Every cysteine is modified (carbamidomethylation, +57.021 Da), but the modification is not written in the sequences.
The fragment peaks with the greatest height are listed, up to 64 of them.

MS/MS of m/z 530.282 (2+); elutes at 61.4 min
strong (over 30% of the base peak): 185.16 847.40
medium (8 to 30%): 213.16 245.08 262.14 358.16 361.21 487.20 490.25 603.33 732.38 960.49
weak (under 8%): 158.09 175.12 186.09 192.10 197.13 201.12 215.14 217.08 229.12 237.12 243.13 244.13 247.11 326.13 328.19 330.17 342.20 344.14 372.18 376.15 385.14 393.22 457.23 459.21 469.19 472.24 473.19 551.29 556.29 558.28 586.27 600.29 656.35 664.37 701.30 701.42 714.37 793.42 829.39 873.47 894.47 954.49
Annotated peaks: 847.40 y7+ | 185.16 a2+ | 960.49 y8+ | 487.20 DEIE internal | 213.16 b2+ | 361.21 y3+ | 262.14 y2+ | 490.25 y4+ | 732.38 y6+ | 358.16 IDE internal | 603.33 y5+ | 245.08 DE internal | 243.13 EI internal | 457.23 b4+ | 472.24 y4-H2O+ | 328.19 b3+ | 714.37 y6-H2O+ | 229.12 ID internal | 829.39 y7-H2O+ | 244.13 y2-H2O+ | 217.08 DE-CO internal | 344.14 EVD internal | 342.20 IEV internal | 372.18 EIE internal | 201.12 ID-CO internal | 326.13 EVD-H2O internal | 215.14 EI-CO internal
Putative peptide: VIDEIEVDK - 99%
Elemental formula: C46H78N10O18; Monoisotopic mass: 1058.5496 Da; Backbone bonds with an ion: 7 of 8; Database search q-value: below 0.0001; Taxon: Aquifex aeolicus

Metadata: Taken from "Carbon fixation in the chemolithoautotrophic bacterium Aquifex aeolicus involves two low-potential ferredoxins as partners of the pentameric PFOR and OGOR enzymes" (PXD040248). Taxonomy: Aquifex aeolicus. The peptides come from proteins digested with trypsin. Run on Q Exactive, fragmented with HCD.